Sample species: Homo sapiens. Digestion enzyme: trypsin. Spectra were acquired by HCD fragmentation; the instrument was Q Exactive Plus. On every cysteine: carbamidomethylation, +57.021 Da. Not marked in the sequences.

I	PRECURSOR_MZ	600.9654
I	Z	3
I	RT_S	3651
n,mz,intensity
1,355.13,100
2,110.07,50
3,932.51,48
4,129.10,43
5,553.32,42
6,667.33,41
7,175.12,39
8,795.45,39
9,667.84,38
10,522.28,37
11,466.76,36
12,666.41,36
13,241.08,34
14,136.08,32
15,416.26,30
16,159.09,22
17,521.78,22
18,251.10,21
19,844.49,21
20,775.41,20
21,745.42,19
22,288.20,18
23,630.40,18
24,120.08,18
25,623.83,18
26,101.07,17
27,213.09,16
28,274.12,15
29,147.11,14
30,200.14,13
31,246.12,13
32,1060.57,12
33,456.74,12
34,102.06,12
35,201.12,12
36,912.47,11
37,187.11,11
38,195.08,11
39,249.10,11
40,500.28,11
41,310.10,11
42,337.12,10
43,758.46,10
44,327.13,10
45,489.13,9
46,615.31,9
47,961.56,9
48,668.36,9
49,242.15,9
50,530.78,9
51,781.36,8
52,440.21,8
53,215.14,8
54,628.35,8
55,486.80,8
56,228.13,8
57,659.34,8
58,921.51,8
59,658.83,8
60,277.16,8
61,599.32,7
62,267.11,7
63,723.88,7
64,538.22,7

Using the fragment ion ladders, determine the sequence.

For precursor m/z 600.9654 and charge 3+: neutral mass 1799.874 Da.

y ladder from the C-terminus, baseline water + proton = 19.018:
y1 175.12: +156.10 = R
y2 288.20: +113.08 = L/I
y3 416.26: +128.06 = Q
y4 553.32: +137.06 = H
y5 666.41: +113.09 = L/I
y6 795.45: +129.04 = E
y7 932.51: +137.06 = H
y8 1060.57: +128.06 = Q
Last y -> MH+ (whole peptide): 740.31 = an open gap

Take a proton (1.007) as the start and read the b series from the N-terminus:
b? 241.08: +240.07 = an open gap
b? 355.13: +114.05 = N

The complement of y 1060.57 lies 386.19 from b 355.13: an open gap

From these steps alone: (240.07 Da)N(386.19 Da)QHELHQLR. Read L as L or I.

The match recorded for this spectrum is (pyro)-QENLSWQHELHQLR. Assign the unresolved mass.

240.07 = (pyro)-QE (calculated 240.075)
386.19 = LSW (calculated 386.195)
Peptide mass: 1799.870 Da (calculated).

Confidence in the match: 99%
Labelled peaks:
| m/z | ion |
|---|---|
| 101.07 | Imm-Q |
| 102.06 | Imm-E |
| 110.07 | Imm-H |
| 159.09 | Imm-W |
| 175.12 | y1 |
| 200.14 | internal-NL-CO |
| 201.12 | internal-LS |
| 213.09 | a2 |
| 228.13 | internal-NL |
| 241.08 | b2 |
| 242.15 | internal-QL |
| 246.12 | internal-SW-CO |
| 249.10 | internal-HE-H2O |
| 267.11 | internal-HE |
| 274.12 | internal-SW |
| 277.16 | y4^2 |
| 288.20 | y2 |
| 327.13 | a3 |
| 337.12 | b3-H2O |
| 355.13 | b3 |
| 416.26 | y3 |
| 466.76 | y7^2 |
| 521.78 | y8-H2O^2 |
| 522.28 | y8-NH3^2 |
| 530.78 | y8^2 |
| 538.22 | b5-NH3 |
| 553.32 | y4 |
| 615.31 | y9-NH3^2 |
| 623.83 | y9^2 |
| 658.83 | y10-NH3^2 |
| 666.41 | y5 |
| 723.88 | y11^2 |
| 795.45 | y6 |
| 932.51 | y7 |
| 1060.57 | y8 |